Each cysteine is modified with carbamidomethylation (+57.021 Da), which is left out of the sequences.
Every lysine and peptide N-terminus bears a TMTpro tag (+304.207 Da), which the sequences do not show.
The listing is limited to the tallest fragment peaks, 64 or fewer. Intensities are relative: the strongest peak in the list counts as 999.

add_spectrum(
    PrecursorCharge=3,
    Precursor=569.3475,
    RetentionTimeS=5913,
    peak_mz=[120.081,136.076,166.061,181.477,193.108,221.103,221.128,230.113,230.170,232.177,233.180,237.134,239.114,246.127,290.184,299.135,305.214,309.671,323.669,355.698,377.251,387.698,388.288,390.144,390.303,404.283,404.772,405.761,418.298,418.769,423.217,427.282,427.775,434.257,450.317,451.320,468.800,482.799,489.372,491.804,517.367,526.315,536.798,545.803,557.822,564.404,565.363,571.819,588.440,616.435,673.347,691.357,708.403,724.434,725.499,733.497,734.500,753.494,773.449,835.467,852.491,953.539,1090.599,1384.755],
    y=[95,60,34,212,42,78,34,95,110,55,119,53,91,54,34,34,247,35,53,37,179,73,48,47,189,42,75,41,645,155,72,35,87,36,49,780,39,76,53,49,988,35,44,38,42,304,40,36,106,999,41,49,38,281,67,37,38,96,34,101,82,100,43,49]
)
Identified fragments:
y1+	451.320
y2+	564.404
y3+	724.434
y4+	852.491
y5+	953.539
y6+	1090.599
y6++	545.803
b1+	418.298
b2+	517.367
b3+	616.435
b4+	753.494
b4++	377.251
b5++	427.775
b6++	491.804
b7++	571.819
y4-NH3+	835.467
y6-H2O++	536.798
b5-H2O++	418.769
b6-H2O++	482.799
a1+	390.303
a2+	489.372
a3+	588.440
a4+	725.499
int. HT-H2O	221.103
int. TQ	230.113
int. VH	237.134
int. HT	239.114
int. TQC	390.144
tag ion	305.214
Peptide call: IVVHTQCIK
How sure: 99%
PTMs: only the fixed ones | Molecular formula: C64[13C]14H134N16[15N]4O19S | Explained intensity: 76% | Cleavages seen: 8 of 8 | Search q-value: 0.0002 | Source protein: Diacylglycerol kinase zeta (Dgkz, Q80UP3) | Protein's organism: Mus musculus | Observed mass: 1705.021 Da | Residues whose order the peaks leave open: none

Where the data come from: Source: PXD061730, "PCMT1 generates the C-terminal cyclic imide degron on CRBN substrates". The study's record names Homo sapiens and Mus musculus. The sample: run type: fraction series; material: hippocampus; tmt channels: wild type and Crbn knockout mice (4 each); fraction: 4. Digestion: trypsin. Instrument used: Orbitrap Eclipse. Fragmentation used: HCD.